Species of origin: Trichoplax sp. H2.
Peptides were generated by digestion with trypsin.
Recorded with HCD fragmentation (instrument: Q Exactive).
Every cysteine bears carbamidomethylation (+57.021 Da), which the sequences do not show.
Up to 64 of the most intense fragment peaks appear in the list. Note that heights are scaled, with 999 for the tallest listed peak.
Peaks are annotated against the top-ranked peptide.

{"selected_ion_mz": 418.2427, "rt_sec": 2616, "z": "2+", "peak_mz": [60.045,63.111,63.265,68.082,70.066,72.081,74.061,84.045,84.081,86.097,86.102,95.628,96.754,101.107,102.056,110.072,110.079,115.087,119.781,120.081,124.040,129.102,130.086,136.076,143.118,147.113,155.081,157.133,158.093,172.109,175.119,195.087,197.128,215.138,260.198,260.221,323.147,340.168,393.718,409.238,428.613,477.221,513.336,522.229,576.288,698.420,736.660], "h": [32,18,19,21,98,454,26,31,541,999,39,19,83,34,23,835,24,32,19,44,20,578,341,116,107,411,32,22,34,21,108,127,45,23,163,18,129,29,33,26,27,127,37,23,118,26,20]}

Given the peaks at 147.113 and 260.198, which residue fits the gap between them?
Between the peaks lies a gap of 113.085, matching leucine or isoleucine (L/I), for which the residue mass is 113.084.

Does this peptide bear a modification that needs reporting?
No modifications to list.

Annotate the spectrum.
y(1) +K (147.113); y(2) +L (260.198); y(5) +PGV (513.336); y(8) +GGA (698.420); b(2) +HG (195.087); b(4) +GA (323.147); b(6) +PG (477.221); b(7) +V (576.288); y(1)-H2O (129.102); y(1)-NH3 (130.086); p-H2O 2+ (409.238); int PG (155.081); P immonium (70.066); V immonium (72.081); K-NH3 immonium (84.081); L/I immonium (86.097); K immonium (101.107); H immonium (110.072)

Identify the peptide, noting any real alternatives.
1. HGGAPGVLK - 99%

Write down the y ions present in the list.
y1, y2, y5 and y8.

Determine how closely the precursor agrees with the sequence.
Calc. m/z 418.2429, error -0.4 ppm.

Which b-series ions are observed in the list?
b2, b4, b6 and b7.

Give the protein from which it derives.
Uncharacterized protein (TRIADDRAFT_1215, B3RU74, Trichoplax adhaerens), residues 189 to 197.